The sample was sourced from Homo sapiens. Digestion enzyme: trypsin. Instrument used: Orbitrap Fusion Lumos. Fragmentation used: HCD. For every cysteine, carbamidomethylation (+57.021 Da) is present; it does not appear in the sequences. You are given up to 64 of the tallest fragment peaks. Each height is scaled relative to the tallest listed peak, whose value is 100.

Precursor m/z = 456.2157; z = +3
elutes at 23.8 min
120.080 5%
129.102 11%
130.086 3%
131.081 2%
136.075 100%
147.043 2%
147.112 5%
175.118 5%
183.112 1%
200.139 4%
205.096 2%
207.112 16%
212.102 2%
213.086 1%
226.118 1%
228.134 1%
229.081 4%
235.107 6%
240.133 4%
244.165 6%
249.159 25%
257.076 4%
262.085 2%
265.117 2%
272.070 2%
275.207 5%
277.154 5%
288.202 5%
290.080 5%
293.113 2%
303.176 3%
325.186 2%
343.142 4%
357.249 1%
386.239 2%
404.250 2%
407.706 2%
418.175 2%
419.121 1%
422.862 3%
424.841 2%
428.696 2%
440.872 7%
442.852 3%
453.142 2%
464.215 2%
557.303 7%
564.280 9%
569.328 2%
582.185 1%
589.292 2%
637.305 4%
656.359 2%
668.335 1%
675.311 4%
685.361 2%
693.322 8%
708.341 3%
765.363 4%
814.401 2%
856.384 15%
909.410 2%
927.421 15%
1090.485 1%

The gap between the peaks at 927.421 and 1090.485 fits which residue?
Spacing 163.064 -> tyrosine (Y), residue mass 163.063.

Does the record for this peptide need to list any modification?
Nope.

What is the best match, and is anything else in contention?
1. YLYAYECEKK (prob. 99%)

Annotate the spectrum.
147.112 [y(1)], 275.207 [y(2)], 404.250 [y(3)], 564.280 [y(4)], 693.322 [y(5)], 856.384 [y(6)], 428.696 [y(6)^2+], 927.421 [y(7)], 464.215 [y(7)^2+], 1090.485 [y(8)], 277.154 [b(2)], 129.102 [y(1)-H2O], 130.086 [y(1)-NH3], 386.239 [y(3)-H2O], 675.311 [y(5)-H2O], 909.410 [y(7)-H2O], 249.159 [a(2)], 207.112 [YA-CO internal], 235.107 [YA internal], 262.085 [EC-CO internal], 265.117 [YE-CO internal], 272.070 [EC-H2O internal], 290.080 [EC internal], 293.113 [YE internal], 418.175 [CEK internal], 419.121 [ECE internal], 453.142 [YEC internal], 582.185 [YECE internal], 136.075 [imm Y]